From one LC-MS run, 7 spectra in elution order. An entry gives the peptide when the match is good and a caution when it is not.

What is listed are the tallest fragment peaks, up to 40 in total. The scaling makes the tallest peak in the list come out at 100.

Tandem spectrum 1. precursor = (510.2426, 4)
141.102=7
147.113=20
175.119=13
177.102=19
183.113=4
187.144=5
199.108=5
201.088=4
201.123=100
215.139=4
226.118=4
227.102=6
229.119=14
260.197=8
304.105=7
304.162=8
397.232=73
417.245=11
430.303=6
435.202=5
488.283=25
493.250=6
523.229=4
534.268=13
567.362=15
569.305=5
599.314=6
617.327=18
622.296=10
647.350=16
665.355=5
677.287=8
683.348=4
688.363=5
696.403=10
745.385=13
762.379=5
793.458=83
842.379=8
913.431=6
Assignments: y1 at 147.113 | a2 at 177.102 | y2 at 260.197 | y5 at 569.305 | b6 at 677.287 | y6 at 683.348
Leading candidate: GFDKNDAPMHEINGDHLK (confidence 0.90)
Formula: C87H132N26O29S
Theoretical neutral mass: 2036.9374 Da
From protein: Glypican 4 (GPC4, F1MCX1)
Neutral mass: 2036.941 Da
Likely also present: VGGHAAEYGAEALER (3+), giving y1 at 175.119 | y2 at 304.162 | y3 at 417.245 | y4 at 488.283 | b6 at 493.250 | y5 at 617.327 | b7 at 622.296 | y6 at 688.363 | y7 at 745.385 | b9 at 842.379

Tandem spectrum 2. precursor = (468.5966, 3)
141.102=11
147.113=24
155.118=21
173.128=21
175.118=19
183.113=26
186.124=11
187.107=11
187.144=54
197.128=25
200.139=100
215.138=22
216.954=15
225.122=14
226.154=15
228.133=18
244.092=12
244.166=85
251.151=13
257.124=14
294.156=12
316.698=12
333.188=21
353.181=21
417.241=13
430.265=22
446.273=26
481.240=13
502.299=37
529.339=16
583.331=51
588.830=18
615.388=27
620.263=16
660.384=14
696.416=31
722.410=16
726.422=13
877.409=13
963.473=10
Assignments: y1 at 175.118 | a2 at 200.139 | b2 at 228.133 | y3 at 333.188 | y7++ at 417.241 | y4 at 446.273 | internal LETH at 481.240 | y5 at 583.331 | y10++ at 588.830 | y6 at 696.416
Leading candidate: NLLETHLHITGR (confidence 0.99)
Formula: C61H102N20O18
Theoretical neutral mass: 1402.7681 Da
From protein: Negative regulator of ubiquitin like proteins 1 (NUB1, A0ABI0NXB6)
Neutral mass: 1402.768 Da

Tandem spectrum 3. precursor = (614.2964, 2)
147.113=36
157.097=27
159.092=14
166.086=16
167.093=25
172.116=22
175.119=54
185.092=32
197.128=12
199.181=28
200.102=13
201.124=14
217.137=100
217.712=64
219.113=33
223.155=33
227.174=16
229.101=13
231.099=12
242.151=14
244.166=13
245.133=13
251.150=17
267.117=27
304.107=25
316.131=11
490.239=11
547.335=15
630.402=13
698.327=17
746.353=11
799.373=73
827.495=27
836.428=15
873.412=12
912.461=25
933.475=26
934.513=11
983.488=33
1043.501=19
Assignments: a2 at 157.097 | y1 at 175.119 | b2 at 185.092 | b3 at 316.131 | y5 at 698.327 | y6 at 799.373 | y7 at 912.461 | y8 at 1043.501
Leading candidate: SPMLTSIYC[Carbamidomethyl]R (confidence 0.99)
Formula: C52H86N14O16S2
Theoretical neutral mass: 1226.5788 Da
Neutral mass: 1226.578 Da

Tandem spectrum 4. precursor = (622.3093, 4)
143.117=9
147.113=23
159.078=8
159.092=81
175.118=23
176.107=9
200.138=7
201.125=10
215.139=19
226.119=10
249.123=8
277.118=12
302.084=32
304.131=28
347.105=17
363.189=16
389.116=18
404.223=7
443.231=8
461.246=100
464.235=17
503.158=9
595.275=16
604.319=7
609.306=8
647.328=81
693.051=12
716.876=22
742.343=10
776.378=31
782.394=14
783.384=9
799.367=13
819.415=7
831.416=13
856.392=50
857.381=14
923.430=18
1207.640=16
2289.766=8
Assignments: internal GT at 159.078 | Imm-W at 159.092 | y1 at 175.118 | internal PAG at 226.119 | internal FE-CO at 249.123 | internal FE at 277.118 | y3 at 404.223 | y4-H2O at 443.231 | y4 at 461.246 | b12++ at 604.319 | y5 at 647.328 | b15++ at 716.876 | y6 at 776.378 | b16++ at 782.394 | y7 at 923.430 | b12 at 1207.640
Leading candidate: NFRPAGGAVLHSPGAMFEWGTQR (confidence 0.90)
Formula: C111H164N34O30S
Theoretical neutral mass: 2485.2073 Da
From protein: Protein rogdi homolog (ROGDI, Q148F6)
Neutral mass: 2485.208 Da

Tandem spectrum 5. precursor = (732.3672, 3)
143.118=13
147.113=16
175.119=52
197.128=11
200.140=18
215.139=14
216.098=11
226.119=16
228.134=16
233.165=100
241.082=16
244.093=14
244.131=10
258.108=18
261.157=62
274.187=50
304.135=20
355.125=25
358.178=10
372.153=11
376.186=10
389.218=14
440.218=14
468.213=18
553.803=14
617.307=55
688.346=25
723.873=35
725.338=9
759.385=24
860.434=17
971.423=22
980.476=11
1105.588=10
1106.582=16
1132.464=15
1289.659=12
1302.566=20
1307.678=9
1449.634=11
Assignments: y1 at 175.119 | b3-H2O at 226.119 | b3 at 244.131 | y2 at 274.187 | internal MTA at 304.135 | b4 at 358.178 | y3 at 389.218 | y5 at 617.307 | y6 at 688.346 | y7 at 759.385 | y8 at 860.434
Leading candidate: AATNIVYKIDDMTAAPMDVR (confidence 0.90)
Formula: C94H155N25O31S2
Theoretical neutral mass: 2194.0762 Da
Neutral mass: 2194.080 Da

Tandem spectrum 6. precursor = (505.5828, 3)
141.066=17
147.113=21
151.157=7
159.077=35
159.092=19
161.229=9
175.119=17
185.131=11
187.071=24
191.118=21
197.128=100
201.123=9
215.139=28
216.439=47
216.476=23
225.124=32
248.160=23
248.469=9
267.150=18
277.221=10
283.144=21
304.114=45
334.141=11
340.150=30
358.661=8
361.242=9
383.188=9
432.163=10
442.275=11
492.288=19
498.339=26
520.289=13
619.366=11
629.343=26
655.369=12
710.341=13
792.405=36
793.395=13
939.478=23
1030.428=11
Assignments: y1 at 147.113 | a2 at 215.139 | b2-H2O at 225.124 | y2 at 248.160 | internal DAF at 334.141 | b3-H2O at 340.150 | y3 at 361.242 | y4 at 492.288 | y5 at 629.343 | y6 at 792.405 | y7 at 939.478
Leading candidate: ELDAFFYHMLTK (confidence 0.99)
Formula: C72H103N15O19S
Theoretical neutral mass: 1513.7275 Da
From protein: Secretagogin (SCGN, A5PJN0)
Neutral mass: 1513.727 Da

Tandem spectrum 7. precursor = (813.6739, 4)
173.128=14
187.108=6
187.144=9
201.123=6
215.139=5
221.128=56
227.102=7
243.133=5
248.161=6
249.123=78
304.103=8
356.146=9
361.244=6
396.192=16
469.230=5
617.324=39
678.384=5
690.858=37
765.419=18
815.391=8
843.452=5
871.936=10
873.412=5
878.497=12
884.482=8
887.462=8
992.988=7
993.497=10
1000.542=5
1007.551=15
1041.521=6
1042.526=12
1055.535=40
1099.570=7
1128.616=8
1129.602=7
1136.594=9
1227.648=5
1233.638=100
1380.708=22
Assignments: b14++ at 815.391 | y9 at 843.452 | b15++ at 871.936 | y17-H2O++ at 884.482 | b17++ at 992.988 | b17++ 13C at 993.497 | b18++ at 1042.526 | y11 at 1055.535
Leading candidate: DRHRDFPDVLSGAYIIEVIPDTPAEAGGLK (confidence 0.60) / another sequence or form (confidence 0.40)
Neutral mass: 3250.666 Da

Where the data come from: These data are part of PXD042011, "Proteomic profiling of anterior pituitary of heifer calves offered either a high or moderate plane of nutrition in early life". The sample originates from Bos taurus. Frozen pituitary tissue was bead-homogenised and the protein extracted, then digested with the PreOmics iST kit. Label-free LC-MS/MS used an M-Class UPLC coupled to a Q Exactive HF-X in random order. Proteins were quantified with MaxQuant. Digest: trypsin. Frag. method: HCD.